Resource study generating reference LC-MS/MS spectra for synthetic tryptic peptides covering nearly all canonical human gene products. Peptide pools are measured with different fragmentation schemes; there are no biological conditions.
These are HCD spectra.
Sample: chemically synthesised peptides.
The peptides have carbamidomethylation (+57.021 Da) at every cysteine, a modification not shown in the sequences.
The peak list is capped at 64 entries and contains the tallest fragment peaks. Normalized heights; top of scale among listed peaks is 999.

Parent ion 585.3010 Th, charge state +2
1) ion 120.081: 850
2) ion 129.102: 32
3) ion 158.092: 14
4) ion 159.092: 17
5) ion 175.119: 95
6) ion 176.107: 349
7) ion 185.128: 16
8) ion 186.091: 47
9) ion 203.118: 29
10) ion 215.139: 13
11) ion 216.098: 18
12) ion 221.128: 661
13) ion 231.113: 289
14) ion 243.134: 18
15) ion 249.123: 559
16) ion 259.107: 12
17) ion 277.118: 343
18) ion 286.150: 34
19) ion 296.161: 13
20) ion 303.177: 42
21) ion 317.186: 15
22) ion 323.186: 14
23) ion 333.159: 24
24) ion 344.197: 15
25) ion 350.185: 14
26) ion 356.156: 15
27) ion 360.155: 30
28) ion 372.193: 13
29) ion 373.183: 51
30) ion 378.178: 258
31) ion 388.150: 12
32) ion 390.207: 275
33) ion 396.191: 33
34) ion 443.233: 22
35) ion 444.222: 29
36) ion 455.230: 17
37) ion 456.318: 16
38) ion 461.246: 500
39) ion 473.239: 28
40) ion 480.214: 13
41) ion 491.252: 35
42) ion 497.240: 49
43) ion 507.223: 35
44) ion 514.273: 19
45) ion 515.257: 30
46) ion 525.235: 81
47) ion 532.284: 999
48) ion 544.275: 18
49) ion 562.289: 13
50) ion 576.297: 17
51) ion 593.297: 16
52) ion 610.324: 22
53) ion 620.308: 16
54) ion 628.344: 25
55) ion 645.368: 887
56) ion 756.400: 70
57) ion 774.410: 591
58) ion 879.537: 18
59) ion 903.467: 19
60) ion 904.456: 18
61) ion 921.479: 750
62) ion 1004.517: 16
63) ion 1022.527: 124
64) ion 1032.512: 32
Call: FTFELAASQR, near certain
Theoretical neutral mass: 1168.5877 Da | Error: -0.2 ppm | Bond coverage: 9 of 9
Interpreted peaks:
imm(F)	120.081
y1-NH3	158.092
y1	175.119
int LA	185.128
int EL-CO	215.139
int SQ	216.098
a2	221.128
b2-H2O	231.113
int EL	243.134
b2	249.123
int FE-H2O	259.107
int FE	277.118
y2-NH3	286.150
y2	303.177
y6++	323.186
y3-NH3	373.183
b3-H2O	378.178
y3	390.207
b3	396.191
y4-H2O	443.233
y4-NH3	444.222
y4	461.246
int TFEL	491.252
a4	497.240
b4-H2O	507.223
y5-H2O	514.273
y5-NH3	515.257
b4	525.235
y5	532.284
prec-H2O++	576.297
b5-H2O	620.308
y6-NH3	628.344
y6	645.368
y7-H2O	756.400
y7	774.410
y8-H2O	903.467
y8-NH3	904.456
y8	921.479
y9-H2O	1004.517
y9	1022.527